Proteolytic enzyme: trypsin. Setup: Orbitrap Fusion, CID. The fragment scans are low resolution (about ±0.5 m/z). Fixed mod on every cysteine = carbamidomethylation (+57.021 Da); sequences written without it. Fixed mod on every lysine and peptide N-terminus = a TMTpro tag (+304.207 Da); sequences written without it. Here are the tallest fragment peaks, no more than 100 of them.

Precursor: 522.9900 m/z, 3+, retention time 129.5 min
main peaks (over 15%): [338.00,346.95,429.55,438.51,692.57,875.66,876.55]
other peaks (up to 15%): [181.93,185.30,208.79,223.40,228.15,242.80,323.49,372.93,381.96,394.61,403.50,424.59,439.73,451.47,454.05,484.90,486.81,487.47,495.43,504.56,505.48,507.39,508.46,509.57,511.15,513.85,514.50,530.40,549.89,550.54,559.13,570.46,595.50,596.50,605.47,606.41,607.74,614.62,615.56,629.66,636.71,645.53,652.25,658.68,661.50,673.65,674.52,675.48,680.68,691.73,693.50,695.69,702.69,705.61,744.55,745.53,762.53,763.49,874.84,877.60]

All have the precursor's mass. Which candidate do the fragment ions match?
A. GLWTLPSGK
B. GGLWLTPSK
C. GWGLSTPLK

Answer: A, GLWTLPSGK.

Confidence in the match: 99%
Identified fragments:
* 338.00 = y_4-H2O++
* 346.95 = y_4++
* 372.93 = b_4-H2O++
* 381.96 = b_4++
* 403.50 = y_5++
* 429.55 = b_5-H2O++
* 438.51 = b_5++
* 451.47 = y_1
* 486.81 = b_6++
* 595.50 = y_3
* 596.50 = y_3 13C
* 674.52 = y_4-H2O
* 675.48 = y_4-H2O 13C
* 692.57 = y_4
* 693.50 = y_4 13C
* 744.55 = b_4-H2O
* 745.53 = b_4-H2O 13C
* 762.53 = b_4
* 763.49 = b_4 13C
* 875.66 = b_5
* 876.55 = b_5 13C